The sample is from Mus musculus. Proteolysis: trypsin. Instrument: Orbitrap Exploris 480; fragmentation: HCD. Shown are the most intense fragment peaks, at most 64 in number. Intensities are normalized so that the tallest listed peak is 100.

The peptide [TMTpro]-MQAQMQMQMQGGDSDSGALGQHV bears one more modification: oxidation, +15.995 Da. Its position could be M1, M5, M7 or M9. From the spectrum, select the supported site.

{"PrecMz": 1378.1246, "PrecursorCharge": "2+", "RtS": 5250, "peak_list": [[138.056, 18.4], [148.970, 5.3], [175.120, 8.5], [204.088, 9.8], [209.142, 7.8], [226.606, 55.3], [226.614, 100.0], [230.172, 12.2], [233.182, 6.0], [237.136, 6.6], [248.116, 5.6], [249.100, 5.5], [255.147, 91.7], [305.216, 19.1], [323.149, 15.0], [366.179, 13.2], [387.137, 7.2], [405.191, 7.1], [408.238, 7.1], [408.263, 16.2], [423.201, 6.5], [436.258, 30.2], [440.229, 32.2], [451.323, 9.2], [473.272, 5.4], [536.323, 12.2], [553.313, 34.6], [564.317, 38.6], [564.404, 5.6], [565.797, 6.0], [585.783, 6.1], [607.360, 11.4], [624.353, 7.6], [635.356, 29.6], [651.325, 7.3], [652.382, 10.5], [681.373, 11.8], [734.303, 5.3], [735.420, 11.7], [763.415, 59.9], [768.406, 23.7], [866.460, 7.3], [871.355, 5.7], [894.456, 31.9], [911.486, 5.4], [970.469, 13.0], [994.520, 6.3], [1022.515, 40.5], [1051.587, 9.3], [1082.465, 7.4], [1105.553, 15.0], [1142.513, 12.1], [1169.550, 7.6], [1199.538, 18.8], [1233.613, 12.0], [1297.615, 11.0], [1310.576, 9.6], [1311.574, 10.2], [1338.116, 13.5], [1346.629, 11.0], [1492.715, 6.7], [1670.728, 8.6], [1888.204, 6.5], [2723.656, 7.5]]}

The peptide is [TMTpro]-MQAQMQM[Oxidation]QMQGGDSDSGALGQHV; the site is M7. For b5 at 894.456 and b6 at 1022.515, M7 gives a match and placement on M5 gives none. When tested against b7 at 1169.550 and b8 at 1297.615, the placement at M7 holds and the placement at M9 does not. b2 at 564.317, b4 at 763.415 and b6 at 1022.515 will fit M7 but will not fit M1.

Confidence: almost certain
Annotation: y2-H2O 237.136 | y2 255.147 | intact tag 305.216 | GQH internal 323.149 | y3-NH3 366.179 | a1 408.263 | y4-NH3 423.201 | b1 436.258 | y4 440.229 | a2 536.323 | y5 553.313 | b2 564.317 | a3 607.360 | y6 624.353 | b3 635.356 | y7 681.373 | a4 735.420 | b4 763.415 | y8 768.406 | a5 866.460 | b5 894.456 | y10 970.469 | a6 994.520 | b6 1022.515 | b7-CH4SO 1105.553 | y12 1142.513 | b7 1169.550 | y13 1199.538 | b8-CH4SO 1233.613 | b8 1297.615 | y14-NH3 1310.576 | y14-NH3+i 1311.574 | b10-CH4SO 1492.715